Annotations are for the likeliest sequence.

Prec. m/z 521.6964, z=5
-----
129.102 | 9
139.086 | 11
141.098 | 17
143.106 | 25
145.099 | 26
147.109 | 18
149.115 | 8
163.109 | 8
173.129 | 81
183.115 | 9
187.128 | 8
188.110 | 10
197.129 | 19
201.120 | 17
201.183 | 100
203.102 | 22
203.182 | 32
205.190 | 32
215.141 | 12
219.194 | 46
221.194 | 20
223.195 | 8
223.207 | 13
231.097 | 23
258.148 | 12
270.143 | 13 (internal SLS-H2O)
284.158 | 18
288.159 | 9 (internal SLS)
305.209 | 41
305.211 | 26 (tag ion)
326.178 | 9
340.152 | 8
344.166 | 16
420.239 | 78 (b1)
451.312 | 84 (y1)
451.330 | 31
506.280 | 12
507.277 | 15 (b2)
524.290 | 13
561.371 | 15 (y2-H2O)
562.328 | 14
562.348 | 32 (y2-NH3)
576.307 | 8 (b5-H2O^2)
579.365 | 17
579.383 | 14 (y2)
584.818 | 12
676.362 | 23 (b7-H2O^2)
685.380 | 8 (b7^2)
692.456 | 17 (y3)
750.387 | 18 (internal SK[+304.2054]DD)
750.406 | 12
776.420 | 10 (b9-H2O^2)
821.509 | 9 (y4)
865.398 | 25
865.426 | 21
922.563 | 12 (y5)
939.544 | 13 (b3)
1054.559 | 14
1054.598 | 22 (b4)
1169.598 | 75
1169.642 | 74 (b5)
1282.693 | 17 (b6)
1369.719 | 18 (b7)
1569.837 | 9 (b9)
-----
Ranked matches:
* [+304.2054]-DSK[+304.2054]DDISLSITELQK[+304.2054], probability 99%
PTMs: an iTRAQ 8-plex tag on the N-terminus, an iTRAQ 8-plex tag on K3 and an iTRAQ 8-plex tag on K15
Formula: C92[13C]21H194N27[15N]3O38
Theoretical neutral mass: 2603.4786 Da
Precursor error: -12.6 ppm
Explained intensity: 37%
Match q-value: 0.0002
From protein: ATP synthase subunit gamma (Ahy_A10g047851, A0A445B3M2)
Protein's organism: Arachis hypogaea
Observed mass: 2603.446 Da
Stretches of unproven order: L8-S9

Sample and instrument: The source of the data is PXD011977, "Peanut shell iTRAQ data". In terms of species, the sample is from Arachis hypogaea. The sample: run type: fraction series; material: shell; extract: high-pH reversed-phase peptide fraction; itraq channels: mixed treatment conditions. Enzyme: trypsin. Data acquired on TripleTOF 5600.